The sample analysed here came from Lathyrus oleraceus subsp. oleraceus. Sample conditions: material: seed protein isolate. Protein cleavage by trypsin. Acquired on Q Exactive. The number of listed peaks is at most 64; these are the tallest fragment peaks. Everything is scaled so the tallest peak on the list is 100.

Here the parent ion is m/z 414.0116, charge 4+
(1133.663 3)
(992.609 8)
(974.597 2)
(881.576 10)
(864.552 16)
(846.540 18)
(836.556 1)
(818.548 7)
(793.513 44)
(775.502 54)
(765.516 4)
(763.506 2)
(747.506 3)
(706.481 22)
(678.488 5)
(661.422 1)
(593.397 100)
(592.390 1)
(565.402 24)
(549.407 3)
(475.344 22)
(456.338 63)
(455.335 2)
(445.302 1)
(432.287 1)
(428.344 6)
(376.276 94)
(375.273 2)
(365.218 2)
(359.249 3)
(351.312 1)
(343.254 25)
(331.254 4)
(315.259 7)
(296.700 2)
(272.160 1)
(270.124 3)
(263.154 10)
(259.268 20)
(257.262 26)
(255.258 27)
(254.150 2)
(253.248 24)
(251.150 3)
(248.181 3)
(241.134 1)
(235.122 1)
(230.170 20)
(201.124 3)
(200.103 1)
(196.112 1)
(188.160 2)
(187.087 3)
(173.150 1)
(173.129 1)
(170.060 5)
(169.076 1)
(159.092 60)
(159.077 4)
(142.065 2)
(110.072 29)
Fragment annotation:
* 376.28 = y1
* 475.34 = y2
* 661.42 = y3
* 343.25 = b1
* 456.34 = b2
* 593.40 = b3
* 706.48 = b4
* 793.51 = b5
* 864.55 = b6
* 992.61 = b7
* 359.25 = y1-NH3
* 775.50 = b5-H2O
* 846.54 = b6-H2O
* 974.60 = b7-H2O
* 315.26 = a1
* 428.34 = a2
* 565.40 = a3
* 678.49 = a4
* 765.52 = a5
* 836.56 = a6
* 159.08 = int(SA)
* 173.13 = int(LS-CO)
* 200.10 = int(AQ)
* 201.12 = int(LS)
* 251.15 = int(LH)
* 254.15 = int(LSA-H2O)
* 272.16 = int(LSA)
* 110.07 = immonium H
* 159.09 = immonium W
* 230.17 = tag ion
What it could be:
1. [TMT6plex]-LLHLSAQWVK[TMT6plex] [99%]
Mods: a TMT 6/10/11-plex tag on the N-terminus and a TMT 6/10/11-plex tag on K10
Calculated monoisotopic mass: 1652.0179 Da
Matched intensity: 79%
Observed mass: 1652.017 Da
Stretches of unproven order: none